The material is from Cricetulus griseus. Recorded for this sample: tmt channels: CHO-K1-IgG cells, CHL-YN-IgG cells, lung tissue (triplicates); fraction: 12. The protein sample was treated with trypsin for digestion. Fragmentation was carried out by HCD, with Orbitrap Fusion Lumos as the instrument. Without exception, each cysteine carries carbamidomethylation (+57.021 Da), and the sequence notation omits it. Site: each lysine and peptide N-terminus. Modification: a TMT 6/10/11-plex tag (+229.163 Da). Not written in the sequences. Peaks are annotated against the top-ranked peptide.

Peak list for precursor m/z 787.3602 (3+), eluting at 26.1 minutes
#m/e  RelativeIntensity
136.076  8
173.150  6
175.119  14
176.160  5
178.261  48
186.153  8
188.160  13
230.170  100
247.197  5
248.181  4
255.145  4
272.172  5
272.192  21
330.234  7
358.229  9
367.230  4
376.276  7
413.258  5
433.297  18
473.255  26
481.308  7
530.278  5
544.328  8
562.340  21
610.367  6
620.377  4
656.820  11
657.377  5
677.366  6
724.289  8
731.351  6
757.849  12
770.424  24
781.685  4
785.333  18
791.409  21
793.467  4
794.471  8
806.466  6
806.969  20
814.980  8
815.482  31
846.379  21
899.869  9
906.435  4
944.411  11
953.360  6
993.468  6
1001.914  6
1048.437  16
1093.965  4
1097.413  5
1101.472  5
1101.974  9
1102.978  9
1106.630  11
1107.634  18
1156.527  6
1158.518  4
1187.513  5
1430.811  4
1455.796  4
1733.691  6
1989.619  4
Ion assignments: y1 +K (376.276), y2 +G (433.297), y3 +E (562.340), y4 +D (677.366), y5 +N (791.409), y6 +D (906.435), y7 +S (993.468), y8 +Y (1156.527), y9++ +R (656.820), y11++ +SD (757.849), y15++ (944.411), b1 +Q (358.229), b2 +N(+0.98) (473.255), b3 +G (530.278), b5 +SN (731.351), b6 +D (846.379), b8 +SD (1048.437), b12++ (785.333), b14++ +ND (899.869), y3-H2O (544.328), b9-NH3 (1187.513), a1 (330.234), precursor-NH3+++ (781.685), Y immonium (136.076), tag ion (230.170)
Possible identities:
* QN(+0.98)GSNDSDRYSDNDEGK [confident]
PTMs: deamidation on N2
Chemical formula: C88[13C]8H148N26[15N]2O41
Monoisotopic mass: 2359.0566 Da
Precursor mass error: +0.9 ppm
Matched intensity: 50%
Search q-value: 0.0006
Precursor neutral mass: 2359.059 Da
Residues whose order the peaks leave open: S4-N5, S7-D8